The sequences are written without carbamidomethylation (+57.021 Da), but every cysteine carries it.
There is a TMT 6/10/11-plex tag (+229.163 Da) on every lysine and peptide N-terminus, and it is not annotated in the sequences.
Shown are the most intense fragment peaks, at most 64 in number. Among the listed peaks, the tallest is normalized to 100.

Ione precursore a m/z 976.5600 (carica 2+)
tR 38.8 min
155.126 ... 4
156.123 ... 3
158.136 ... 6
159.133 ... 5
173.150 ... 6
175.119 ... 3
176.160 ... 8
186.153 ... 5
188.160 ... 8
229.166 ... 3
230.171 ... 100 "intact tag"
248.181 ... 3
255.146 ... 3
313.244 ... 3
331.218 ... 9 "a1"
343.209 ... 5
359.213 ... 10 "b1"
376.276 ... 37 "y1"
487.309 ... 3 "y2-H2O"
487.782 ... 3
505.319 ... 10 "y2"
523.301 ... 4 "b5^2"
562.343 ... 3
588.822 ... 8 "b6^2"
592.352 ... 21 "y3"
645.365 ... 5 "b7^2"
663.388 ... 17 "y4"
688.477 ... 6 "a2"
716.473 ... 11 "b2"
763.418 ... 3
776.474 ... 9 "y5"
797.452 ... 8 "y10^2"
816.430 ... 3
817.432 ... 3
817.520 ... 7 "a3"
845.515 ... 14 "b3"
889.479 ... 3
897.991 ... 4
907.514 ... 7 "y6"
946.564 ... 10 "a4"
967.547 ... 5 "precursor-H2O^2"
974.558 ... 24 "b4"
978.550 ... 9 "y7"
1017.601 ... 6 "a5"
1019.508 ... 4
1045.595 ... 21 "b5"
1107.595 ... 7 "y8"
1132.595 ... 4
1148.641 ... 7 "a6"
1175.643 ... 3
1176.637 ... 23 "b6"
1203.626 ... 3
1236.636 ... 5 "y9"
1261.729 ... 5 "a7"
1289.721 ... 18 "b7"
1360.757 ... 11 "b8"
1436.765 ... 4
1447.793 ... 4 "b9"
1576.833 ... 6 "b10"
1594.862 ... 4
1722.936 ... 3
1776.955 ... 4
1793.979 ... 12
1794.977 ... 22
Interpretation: EKEEAMLASEK
Assignment confidence: 99%
Modified residues: only the fixed ones | Molecular formula: C76[13C]12H149N16[15N]3O27S | Calculated mass: 1951.0905 Da | Explained intensity: 75% | Backbone bonds with an ion: 10 of 10 | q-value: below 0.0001 | Protein: Smoothelin-like protein 1 (Smtnl1, Q99LM3) | Residues: 128-138 | Organism: Mus musculus | Order not fixed by the main ion series: none

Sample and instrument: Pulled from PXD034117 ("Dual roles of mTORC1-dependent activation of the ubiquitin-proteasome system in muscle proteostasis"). The specimen is from Mus musculus. Sample details: material: skeletal muscle. Cleaved with trypsin. The measurements were made on Q Exactive HF.